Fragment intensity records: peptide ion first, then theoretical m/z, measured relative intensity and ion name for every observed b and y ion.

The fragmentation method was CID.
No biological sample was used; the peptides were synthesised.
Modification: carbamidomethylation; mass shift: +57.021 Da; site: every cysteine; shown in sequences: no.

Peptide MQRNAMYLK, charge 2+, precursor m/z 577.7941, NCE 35
260.106 20 b2
277.654 1 y4^2+
366.668 2 b6^2+
416.207 5 b3
423.260 19 y3
448.199 9 b7^2+
504.741 4 b8^2+
512.274 5 y8^2+
530.250 5 b4
554.301 7 y4
601.287 8 b5
625.338 3 y5
732.328 45 b6
739.381 6 y6
895.482 94 y7
1008.475 100 b8

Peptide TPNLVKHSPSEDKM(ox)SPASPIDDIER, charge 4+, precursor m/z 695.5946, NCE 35
304.162 3 y2
313.151 2 b3
325.519 2 b9^3+
327.203 2 b6^2+
380.695 1 y6^2+
395.732 2 b7^2+
417.246 23 y3
426.235 7 b4
429.222 76 y7^2+
439.248 21 b8^2+
472.738 30 y8^2+
478.584 2 b13^3+
487.775 2 b9^2+
492.245 2 y13^3+
508.256 2 y9^2+
525.303 10 b5
530.587 2 y14^3+
531.291 4 b10^2+
532.273 26 y4
556.783 14 y10^2+
573.602 6 y15^3+
588.958 5 b16^3+
595.812 10 b11^2+
600.299 12 y11^2+
602.612 6 y16^3+
612.637 21 b17^3+
634.963 65 y17^3+
641.647 82 b18^3+
647.299 87 y5
653.398 21 b6
663.974 17 y18^3+
673.816 27 y12^2+
709.660 6 y19^3+
711.693 11 b20^3+
717.373 8 b13^2+
737.864 4 y13^2+
750.035 22 b21^3+
752.358 12 y20^3+
760.384 29 y6
785.381 19 y21^3+
788.378 7 b22^3+
790.457 5 b7
795.377 5 y14^2+
823.076 11 y22^3+
826.072 6 b23^3+
834.406 15 b15^2+
857.436 100 y7
859.899 8 y15^2+
861.090 34 y23^3+
869.087 10 b24^3+
877.489 19 b8
882.933 3 b16^2+
893.441 6 y24^3+
903.415 11 y16^2+
918.451 39 b17^2+
944.468 36 y8
951.941 47 y17^2+
961.967 93 b18^2+
995.457 8 y18^2+
1015.505 7 y9
1063.987 2 y19^2+
1067.036 1 b20^2+
1112.558 6 y10
1199.590 3 y11
1305.643 2 b12

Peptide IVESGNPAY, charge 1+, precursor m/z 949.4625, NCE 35
342.202 3 b3
350.171 16 y3
429.234 1 b4
464.214 5 y4
486.256 2 b5
521.235 3 y5
600.299 71 b6
608.267 16 y6
697.352 7 b7
737.310 37 y7
768.389 100 b8
836.378 2 y8

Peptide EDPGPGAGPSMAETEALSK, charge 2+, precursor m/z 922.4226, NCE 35
624.262 5 b7
648.356 1 y6
681.284 2 b8
723.351 12 y15^2+
777.399 1 y7
800.388 100 y17^2+
848.436 3 y8
865.369 1 b10
979.477 1 y9
1163.561 6 y11
1220.583 15 y12
1291.620 2 y13
1445.694 1 y15

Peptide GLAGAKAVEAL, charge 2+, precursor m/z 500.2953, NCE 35
171.113 7 b2
203.139 16 y2
242.150 8 b3
285.174 2 b7^2+
299.171 3 b4
315.695 3 y6^2+
332.182 14 y3
351.213 2 y7^2+
370.208 18 b5
399.229 9 b9^2+
415.243 20 y9^2+
431.250 3 y4
434.748 100 b10^2+
471.785 7 y10^2+
569.341 5 b7
630.382 10 y6
668.409 35 b8
701.419 19 y7
758.441 14 y8
797.452 42 b9
829.478 23 y9
868.489 63 b10

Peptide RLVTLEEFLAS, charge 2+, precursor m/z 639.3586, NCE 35
369.261 4 b3
437.239 1 y4
494.777 11 b8^2+
551.319 62 b9^2+
566.282 2 y5
583.393 6 b5
586.837 100 b10^2+
695.325 1 y6
712.435 3 b6
841.478 5 b7
909.456 1 y8
988.546 11 b8
1101.630 13 b9

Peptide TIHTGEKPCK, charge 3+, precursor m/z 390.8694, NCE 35
215.139 9 b2
266.649 2 y4^2+
320.158 5 b6^2+
331.171 1 y5^2+
352.198 6 b3
359.681 3 y6^2+
404.196 4 y3
410.205 8 y7^2+
478.735 100 y8^2+
512.748 2 b9^2+
535.277 6 y9^2+
639.310 3 b6
718.355 1 y6

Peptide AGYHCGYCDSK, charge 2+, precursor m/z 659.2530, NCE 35
234.145 38 y2
349.172 6 y3
429.188 23 b4
445.163 1 y7^2+
509.202 15 y4
513.692 87 y8^2+
542.684 2 b9^2+
586.200 4 b10^2+
589.219 25 b5
595.224 28 y9^2+
623.734 20 y10^2+
646.240 5 b6
672.266 7 y5
729.287 48 y6
809.304 17 b7
889.318 81 y7
969.334 9 b8
1026.377 16 y8
1084.361 100 b9
1171.393 10 b10
1189.440 6 y9

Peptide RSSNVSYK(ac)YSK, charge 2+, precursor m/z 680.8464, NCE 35
234.145 18 y2
244.140 1 b2
397.208 37 y3
397.693 7 b7^2+
445.215 6 b4
482.746 9 b8^2+
515.764 14 y8^2+
544.284 26 b5
564.278 3 b9^2+
567.314 28 y4
602.796 2 y10^2+
607.794 7 b10^2+
631.316 18 b6
730.377 13 y5
794.379 36 b7
817.409 25 y6
916.477 4 y7
964.485 100 b8
1030.520 2 y8
1117.552 3 y9
1127.548 71 b9
1204.584 7 y10
1214.580 41 b10